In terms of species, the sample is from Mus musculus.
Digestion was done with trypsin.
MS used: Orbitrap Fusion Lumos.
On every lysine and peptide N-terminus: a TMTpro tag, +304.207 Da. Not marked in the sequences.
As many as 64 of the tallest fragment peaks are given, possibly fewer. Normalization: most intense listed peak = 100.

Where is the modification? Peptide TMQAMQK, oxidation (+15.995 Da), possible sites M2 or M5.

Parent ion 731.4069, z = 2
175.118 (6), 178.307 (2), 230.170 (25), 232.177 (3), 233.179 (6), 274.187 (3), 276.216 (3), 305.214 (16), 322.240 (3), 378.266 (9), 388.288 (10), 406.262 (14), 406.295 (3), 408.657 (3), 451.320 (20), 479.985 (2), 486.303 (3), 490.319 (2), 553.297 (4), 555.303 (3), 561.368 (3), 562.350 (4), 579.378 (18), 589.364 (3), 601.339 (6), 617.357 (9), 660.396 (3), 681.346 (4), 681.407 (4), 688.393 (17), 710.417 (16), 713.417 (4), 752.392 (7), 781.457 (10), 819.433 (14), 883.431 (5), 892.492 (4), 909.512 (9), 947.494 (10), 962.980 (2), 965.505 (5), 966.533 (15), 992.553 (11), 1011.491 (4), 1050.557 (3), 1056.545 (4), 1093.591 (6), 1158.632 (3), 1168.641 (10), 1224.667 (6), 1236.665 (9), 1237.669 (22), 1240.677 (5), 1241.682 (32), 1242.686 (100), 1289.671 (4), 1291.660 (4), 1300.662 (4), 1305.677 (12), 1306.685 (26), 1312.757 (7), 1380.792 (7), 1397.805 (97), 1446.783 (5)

What is seen for y3 at 710.417, y4 at 781.457 and y5 at 909.512 fits M2 and does not fit M5. The residue carrying it is M2: TM(+15.99)QAMQK.

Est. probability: 99%
Explained peaks:
451.320  y1
579.378  y2
688.393  b4-CH4SO
710.417  y3
305.214  cleaved tag
819.433  b5-CH4SO
406.262  b1
992.553  y6-CH4SO
947.494  b6-CH4SO
781.457  y4
617.357  b3-CH4SO
378.266  a1
909.512  y5
752.392  b4
883.431  b5
1056.545  y6
1011.491  b6
553.297  b2
562.350  y2-NH3
892.492  y5-NH3
561.368  y2-H2O